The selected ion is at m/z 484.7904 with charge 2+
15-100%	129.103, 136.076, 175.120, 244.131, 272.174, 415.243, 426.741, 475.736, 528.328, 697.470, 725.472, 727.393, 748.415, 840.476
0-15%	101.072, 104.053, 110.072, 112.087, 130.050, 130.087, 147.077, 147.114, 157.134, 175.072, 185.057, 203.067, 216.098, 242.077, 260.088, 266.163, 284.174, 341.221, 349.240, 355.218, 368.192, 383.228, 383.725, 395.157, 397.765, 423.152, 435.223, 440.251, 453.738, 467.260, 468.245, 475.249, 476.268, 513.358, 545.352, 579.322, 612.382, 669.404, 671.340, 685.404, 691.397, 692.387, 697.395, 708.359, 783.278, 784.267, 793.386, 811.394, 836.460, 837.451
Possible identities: {"KLWEKHK": 0.90}
Monoisotopic mass: 967.5603 Da
Precursor mass error: +6.1 ppm
Intensity explained: 17%
Bond coverage: 4 of 6
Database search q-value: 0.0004
Organism: Acididesulfobacillus acetoxydans
Observed mass: 967.566 Da
Order not shown by the fragments: W3-K5
Annotated peaks: 110.072: imm(H), 129.103: y1-H2O, 130.087: y1-NH3, 147.114: y1, 266.163: y2-H2O, 284.174: y2, 685.404: b5, 727.393: y5, 840.476: y6

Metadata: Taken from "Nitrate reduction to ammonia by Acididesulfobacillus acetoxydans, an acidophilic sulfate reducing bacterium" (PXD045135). The sample was sourced from Acididesulfobacillus acetoxydans. Sample conditions: strain: DSM 29876; material: cells; medium: anoxic basal medium with glycerol and yeast extract; time: mid-exponential phase; treatment: sulfate as electron acceptor (20 mM sulfate). Digest: trypsin. Fragmentation: HCD; instrument: Orbitrap Exploris 480.